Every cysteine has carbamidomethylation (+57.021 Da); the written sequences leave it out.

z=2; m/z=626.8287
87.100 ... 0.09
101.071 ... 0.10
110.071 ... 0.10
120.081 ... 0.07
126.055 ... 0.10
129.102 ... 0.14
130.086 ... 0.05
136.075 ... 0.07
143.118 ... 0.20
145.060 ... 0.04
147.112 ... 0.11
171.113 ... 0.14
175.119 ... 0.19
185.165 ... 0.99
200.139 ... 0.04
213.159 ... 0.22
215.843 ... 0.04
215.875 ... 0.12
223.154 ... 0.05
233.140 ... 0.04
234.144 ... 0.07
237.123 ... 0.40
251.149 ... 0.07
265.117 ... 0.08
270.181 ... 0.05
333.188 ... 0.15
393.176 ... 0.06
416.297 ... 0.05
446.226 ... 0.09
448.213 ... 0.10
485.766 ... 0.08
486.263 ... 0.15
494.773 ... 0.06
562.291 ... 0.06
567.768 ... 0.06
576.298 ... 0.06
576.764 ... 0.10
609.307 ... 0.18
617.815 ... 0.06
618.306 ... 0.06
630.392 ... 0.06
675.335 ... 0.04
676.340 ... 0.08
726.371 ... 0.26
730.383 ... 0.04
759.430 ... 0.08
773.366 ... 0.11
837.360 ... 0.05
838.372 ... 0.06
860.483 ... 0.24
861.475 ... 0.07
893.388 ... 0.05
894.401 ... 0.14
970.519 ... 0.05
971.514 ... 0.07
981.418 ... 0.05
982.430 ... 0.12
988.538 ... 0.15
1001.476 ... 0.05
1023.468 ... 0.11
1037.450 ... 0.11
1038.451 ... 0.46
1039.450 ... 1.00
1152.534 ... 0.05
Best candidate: TYQTEVDKLR
Posterior probability: 0.99
PTMs: none
Molecular formula: C54H89N15O19
Calculated mass: 1251.6459 Da
Mass error: -2.4 ppm
Cleavages seen: 6 of 9
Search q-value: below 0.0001
Observed mass: 1251.643 Da
Fragment ions: Q immonium (101.07), Y immonium (136.08), y1 (175.12), a2 (237.12), b2 (265.12), b3 (393.18), y3 (416.30), y8-H2O 2+ (485.77), y8-NH3 2+ (486.26), y8 2+ (494.77), y5 (630.39), y6 (759.43), b7 (837.36), y7 (860.48), y8-NH3 (971.51), y8 (988.54)

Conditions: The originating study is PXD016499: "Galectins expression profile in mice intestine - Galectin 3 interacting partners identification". The sample originates from Mus musculus. Sample details: strain: C57BL/6; material: jejunum enterocytes. Proteolysis: trypsin. The peptide ions were fragmented by HCD.